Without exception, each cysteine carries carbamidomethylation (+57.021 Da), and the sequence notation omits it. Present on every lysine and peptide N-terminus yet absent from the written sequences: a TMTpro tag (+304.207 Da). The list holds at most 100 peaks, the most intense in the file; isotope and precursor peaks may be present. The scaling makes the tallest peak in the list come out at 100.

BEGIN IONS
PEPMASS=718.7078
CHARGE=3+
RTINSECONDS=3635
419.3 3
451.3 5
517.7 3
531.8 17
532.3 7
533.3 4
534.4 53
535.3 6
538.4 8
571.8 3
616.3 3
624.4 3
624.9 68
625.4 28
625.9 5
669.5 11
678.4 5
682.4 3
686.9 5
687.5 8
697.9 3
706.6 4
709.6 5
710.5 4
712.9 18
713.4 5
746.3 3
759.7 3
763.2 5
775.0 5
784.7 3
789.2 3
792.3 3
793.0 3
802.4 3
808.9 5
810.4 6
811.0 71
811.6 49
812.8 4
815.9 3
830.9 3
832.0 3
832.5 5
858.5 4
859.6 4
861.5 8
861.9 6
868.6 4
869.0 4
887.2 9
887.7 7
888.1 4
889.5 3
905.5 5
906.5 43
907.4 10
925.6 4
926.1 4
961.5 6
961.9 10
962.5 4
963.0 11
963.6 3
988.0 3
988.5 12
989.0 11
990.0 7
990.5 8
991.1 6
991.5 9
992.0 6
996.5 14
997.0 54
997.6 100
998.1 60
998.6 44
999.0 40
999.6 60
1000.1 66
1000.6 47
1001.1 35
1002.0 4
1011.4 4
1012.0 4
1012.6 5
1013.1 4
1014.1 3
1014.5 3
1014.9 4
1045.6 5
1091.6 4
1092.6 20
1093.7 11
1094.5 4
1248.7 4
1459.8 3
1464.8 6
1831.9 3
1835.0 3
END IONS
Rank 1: NDGSLDRPYYMSK
Confidence: confident, 99%
Runners-up: none close
Molecular formula: C82[13C]14H150N20[15N]4O29S | Monoisotopic mass: 2153.1072 Da | Error: -2.6 ppm | Observed mass: 2153.102 Da
Annotated peaks: 451.3 -> y1, 538.4 -> y2, 669.5 -> y3, 832.5 -> y4, 1092.6 -> y6, 1248.7 -> y7, 624.9 -> y7²⁺, 682.4 -> y8²⁺, 811.0 -> y11²⁺, 868.6 -> y12²⁺, 419.3 -> b1, 534.4 -> b2, 678.4 -> b4, 906.5 -> b6, 531.8 -> b7²⁺, 808.9 -> b11²⁺, 712.9 -> parent-H2O³⁺, 535.3 -> b2 iso1, 907.4 -> b6 iso1, 1093.7 -> y6 iso1

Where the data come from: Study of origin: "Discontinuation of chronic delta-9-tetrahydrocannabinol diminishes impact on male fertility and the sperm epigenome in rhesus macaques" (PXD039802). Sample species: Macaca mulatta. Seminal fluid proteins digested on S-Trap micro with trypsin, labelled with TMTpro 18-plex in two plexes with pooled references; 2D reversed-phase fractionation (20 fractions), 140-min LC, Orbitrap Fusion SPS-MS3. The sample: run type: fraction series; material: seminal fluid; mixed conditions: pre-THC, moderate THC, heavy THC and post-discontinuation samples plus pooled reference. Proteins were subjected to digestion with trypsin. Instrument = Orbitrap Fusion. Low-resolution MS/MS; allow 0.5 m/z on fragment masses.